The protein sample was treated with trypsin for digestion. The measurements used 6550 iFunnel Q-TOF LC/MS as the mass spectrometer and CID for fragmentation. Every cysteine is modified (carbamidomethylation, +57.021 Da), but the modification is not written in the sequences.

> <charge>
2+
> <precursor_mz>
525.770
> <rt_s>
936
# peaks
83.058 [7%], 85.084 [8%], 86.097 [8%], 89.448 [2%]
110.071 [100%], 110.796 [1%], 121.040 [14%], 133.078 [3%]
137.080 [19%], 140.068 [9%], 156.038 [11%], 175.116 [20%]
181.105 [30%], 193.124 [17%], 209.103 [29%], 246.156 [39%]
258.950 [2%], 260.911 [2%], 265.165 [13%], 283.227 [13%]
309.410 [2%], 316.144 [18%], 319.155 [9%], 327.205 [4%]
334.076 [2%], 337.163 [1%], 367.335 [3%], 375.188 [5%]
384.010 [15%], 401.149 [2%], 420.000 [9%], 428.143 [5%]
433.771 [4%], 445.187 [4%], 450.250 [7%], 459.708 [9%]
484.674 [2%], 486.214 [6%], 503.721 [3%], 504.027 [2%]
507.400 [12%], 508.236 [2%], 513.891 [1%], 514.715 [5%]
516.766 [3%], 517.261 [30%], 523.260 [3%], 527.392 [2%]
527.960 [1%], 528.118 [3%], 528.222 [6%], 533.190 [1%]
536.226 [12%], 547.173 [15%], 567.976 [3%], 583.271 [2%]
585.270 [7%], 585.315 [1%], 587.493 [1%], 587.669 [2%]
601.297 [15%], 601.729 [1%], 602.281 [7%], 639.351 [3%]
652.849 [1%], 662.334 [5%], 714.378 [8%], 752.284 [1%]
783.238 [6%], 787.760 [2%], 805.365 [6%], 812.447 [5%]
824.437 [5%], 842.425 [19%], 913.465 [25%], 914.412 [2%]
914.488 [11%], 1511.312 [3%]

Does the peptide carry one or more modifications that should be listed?
The answer is no.

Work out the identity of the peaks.
175.12 y1 | 246.16 y2 | 601.30 y5 | 714.38 y6 | 842.43 y7 | 913.47 y8 | 209.10 b2 | 337.16 b3 | 450.25 b4 | 824.44 y7-18 | 319.16 b3-18 | 181.11 a2 | 516.77 precursor-18^2+ | 517.26 precursor-17^2+ | 86.10 immonium L/I | 110.07 immonium H

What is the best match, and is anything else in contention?
1) HAQLPEEAR, very high, 99%

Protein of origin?
Chaperone protein ClpC (L484_005194, W9R8X7, Morus notabilis), residues 483 to 491.

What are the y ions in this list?
y1, y2, y5, y6, y7 and y8.